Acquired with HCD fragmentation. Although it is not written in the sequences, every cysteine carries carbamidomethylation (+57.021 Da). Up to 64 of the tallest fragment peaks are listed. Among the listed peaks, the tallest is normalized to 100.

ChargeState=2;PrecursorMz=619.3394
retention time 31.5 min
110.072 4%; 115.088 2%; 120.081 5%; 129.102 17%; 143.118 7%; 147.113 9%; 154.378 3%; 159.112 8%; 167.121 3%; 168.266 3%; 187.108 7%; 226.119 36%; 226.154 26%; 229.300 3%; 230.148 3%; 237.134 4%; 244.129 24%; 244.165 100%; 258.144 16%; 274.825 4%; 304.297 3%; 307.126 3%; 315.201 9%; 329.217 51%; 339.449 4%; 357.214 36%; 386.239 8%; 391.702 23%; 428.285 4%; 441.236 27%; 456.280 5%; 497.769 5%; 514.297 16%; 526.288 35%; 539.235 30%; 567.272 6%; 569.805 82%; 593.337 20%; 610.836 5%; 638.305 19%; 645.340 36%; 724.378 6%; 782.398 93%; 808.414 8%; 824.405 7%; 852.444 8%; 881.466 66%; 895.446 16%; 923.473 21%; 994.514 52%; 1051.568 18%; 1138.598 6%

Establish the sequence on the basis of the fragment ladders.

The precursor m/z of 619.3394 at charge 2+ translates to a neutral mass of 1236.664 Da.

With water plus a proton (19.018) as the starting point, the y ladder from the C-terminus reads:
y1 147.113: +128.095 = K
y2 244.165: +97.052 = P
y3 315.201: +71.036 = A
y4 386.239: +71.038 = A
y5 514.297: +128.058 = Q
y6 645.340: +131.043 = M
y7 782.398: +137.058 = H
y8 881.466: +99.068 = V
y10 1051.568: +170.102 = perhaps A + V, or G + L/I (order unknown)
y11 1138.598: +87.030 = S
End of the y ladder to MH+: 99.07 = V

b ladder, read from the N-terminal end, beginning with a proton (1.007):
b2 187.108: +186.101 = perhaps S + V (order unknown)
b3 244.129: +57.021 = G
b4 357.214: +113.085 = L/I
b5 456.280: +99.066 = V
b6 593.337: +137.057 = H
b7 724.378: +131.041 = M
b8 852.444: +128.066 = Q
b9 923.473: +71.029 = A
b10 994.514: +71.041 = A
Mass difference, last b ion to MH+ minus H2O: 225.15 = perhaps K + P (order unknown)

The sequence assigned to this spectrum is VSGIVHMQAAPK, and its computed mass is 1236.665 Da. The steps do not tell L from I, so the letters chosen there are not shown by the ladders.

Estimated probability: 99%
Ion assignments: imm. H at 110.072, y(1)-H2O at 129.102, y(1) at 147.113, a(2) at 159.112, b(2) at 187.108, b(3)-H2O at 226.119, y(2)-H2O at 226.154, int VH at 237.134, b(3) at 244.129, y(2) at 244.165, int SGI at 258.144, y(3) at 315.201, a(4) at 329.217, b(4) at 357.214, y(4) at 386.239, y(7)^2 at 391.702, a(5) at 428.285, y(8)^2 at 441.236, b(5) at 456.280, y(5) at 514.297, y(10)^2 at 526.288, y(11)^2 at 569.805, b(6) at 593.337, y(6) at 645.340, b(7) at 724.378, y(7) at 782.398, b(8) at 852.444, y(8) at 881.466, b(9) at 923.473, b(10) at 994.514, y(10) at 1051.568, y(11) at 1138.598